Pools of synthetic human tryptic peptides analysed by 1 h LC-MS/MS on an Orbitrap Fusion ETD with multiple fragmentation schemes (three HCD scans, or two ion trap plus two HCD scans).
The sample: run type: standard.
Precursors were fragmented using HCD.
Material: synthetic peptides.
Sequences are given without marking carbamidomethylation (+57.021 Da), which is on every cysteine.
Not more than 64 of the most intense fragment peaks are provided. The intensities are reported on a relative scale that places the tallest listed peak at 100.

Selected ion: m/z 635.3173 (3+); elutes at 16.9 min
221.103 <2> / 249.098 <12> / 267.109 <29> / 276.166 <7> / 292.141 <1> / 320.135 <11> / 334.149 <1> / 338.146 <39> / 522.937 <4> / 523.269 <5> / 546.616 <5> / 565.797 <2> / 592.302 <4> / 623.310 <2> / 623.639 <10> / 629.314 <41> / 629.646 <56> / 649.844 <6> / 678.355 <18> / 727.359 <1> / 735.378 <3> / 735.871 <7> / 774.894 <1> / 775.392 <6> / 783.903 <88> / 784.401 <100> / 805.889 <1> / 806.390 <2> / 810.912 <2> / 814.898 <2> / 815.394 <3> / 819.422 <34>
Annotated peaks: 276.166: y2; 735.378: y6; 565.797: y10++; 649.844: y12++; 678.355: y13++; 783.903: y15++; 522.937: y15+++; 819.422: y16++; 546.616: y16+++; 592.302: y17+++; 267.109: b2; 338.146: b3; 814.898: b16++; 774.894: y15-H2O++; 775.392: y15-NH3++; 810.912: y16-NH3++; 249.098: b2-H2O; 320.135: b3-H2O; 805.889: b16-H2O++; 629.314: prec-H2O+++; 629.646: prec-NH3+++; 523.269: y15+++ isotope; 784.401: y15++ isotope; 806.390: b16-H2O++ isotope; 815.394: b16++ isotope
Best match: EHAPNGPAPLGQRSSETR
Conf.: probable, 90%
Modifications: none
Calculated mass: 1902.9296 Da
Precursor mass error: +0.2 ppm
Intensity explained: 95%
Order not fixed by the main ion series: P4-N5, P7-A8, P9-Q12, R13-E16, T17-R18